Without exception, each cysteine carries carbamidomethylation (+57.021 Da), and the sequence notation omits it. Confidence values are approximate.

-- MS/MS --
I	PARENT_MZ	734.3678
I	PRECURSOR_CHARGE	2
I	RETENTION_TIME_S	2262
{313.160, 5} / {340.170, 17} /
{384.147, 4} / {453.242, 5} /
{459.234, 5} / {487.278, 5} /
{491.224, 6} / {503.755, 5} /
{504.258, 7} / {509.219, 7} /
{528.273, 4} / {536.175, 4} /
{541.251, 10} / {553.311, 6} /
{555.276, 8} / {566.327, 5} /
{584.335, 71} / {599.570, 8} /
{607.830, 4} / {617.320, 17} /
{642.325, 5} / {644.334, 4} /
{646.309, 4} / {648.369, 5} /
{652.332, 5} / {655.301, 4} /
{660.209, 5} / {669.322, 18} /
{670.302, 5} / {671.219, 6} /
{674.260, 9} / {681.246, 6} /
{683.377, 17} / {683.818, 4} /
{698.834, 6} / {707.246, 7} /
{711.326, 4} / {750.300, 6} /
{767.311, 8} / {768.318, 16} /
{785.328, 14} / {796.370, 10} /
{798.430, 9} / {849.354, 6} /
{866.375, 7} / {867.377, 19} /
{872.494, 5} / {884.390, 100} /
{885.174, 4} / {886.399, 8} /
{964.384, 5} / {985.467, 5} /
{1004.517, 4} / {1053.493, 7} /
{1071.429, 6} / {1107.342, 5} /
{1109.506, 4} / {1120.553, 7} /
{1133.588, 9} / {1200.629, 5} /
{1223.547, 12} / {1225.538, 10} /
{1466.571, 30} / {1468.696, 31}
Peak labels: 884.390 -> b8, 584.335 -> y6, 867.377 -> b8-17, 785.328 -> b7, 1223.547 -> b12, 541.251 -> b5, 798.430 -> y8, 767.311 -> b7-18, 866.375 -> b8-18, 453.242 -> int(PAGNI), 487.278 -> y5, 670.302 -> b6, 1109.506 -> b11
Candidate sequences:
  NTDPIEDVPAGNIL - almost certain
Mods: none
Chemical formula: C63H102N16O24
Calculated mass: 1466.7253 Da
Precursor error: -2.9 ppm
Matched intensity: 40%
Bond coverage: 7 of 13
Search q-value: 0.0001
Species: Periconia digitata
Neutral mass: 1466.721 Da
Order not fixed by the main ion series: N1-I5, A10-G11

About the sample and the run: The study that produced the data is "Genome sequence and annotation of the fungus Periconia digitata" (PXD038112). The biological material was derived from Periconia digitata. Mycelium ground in liquid nitrogen, sequential Tris/NaCl/urea/guanidine extraction, reduction, alkylation, trypsin digestion, C18 cleanup; nanoUHPLC timsTOF Pro PASEF DDA, Aurora C18 column, 57 min gradient. Sample details: strain: Y3 (CNCM I-4278); material: mycelium. The protease here was trypsin. Spectra were acquired on timsTOF Pro.